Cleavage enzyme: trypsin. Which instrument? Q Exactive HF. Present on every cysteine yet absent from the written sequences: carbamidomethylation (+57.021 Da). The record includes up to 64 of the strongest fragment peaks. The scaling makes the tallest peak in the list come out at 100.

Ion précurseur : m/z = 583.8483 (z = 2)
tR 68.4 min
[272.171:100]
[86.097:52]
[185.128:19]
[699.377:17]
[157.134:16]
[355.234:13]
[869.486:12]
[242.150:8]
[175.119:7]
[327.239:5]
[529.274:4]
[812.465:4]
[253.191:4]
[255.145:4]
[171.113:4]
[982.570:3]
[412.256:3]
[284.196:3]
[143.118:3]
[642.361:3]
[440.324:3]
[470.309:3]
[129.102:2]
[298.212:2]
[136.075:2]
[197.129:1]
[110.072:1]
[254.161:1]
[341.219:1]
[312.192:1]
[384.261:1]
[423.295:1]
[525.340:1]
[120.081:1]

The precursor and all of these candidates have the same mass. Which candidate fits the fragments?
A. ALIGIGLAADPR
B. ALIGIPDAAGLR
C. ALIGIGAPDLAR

Answer: A, ALIGIGLAADPR. b and y ion matches: 12 for A, 8 for B and 10 for C.

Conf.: near certain, 99%
Matched peaks: 175.119 = y1, 272.171 = y2, 529.274 = y5, 642.361 = y6, 699.377 = y7, 812.465 = y8, 869.486 = y9, 982.570 = y10, 185.128 = b2, 298.212 = b3, 355.234 = b4, 525.340 = b6, 254.161 = y2-H2O, 255.145 = y2-NH3, 157.134 = a2, 327.239 = a4, 143.118 = IG-CO internal, 171.113 = IG internal, 242.150 = GLA internal, 284.196 = LIG internal, 341.219 = IGIG internal, 86.097 = Imm-L/I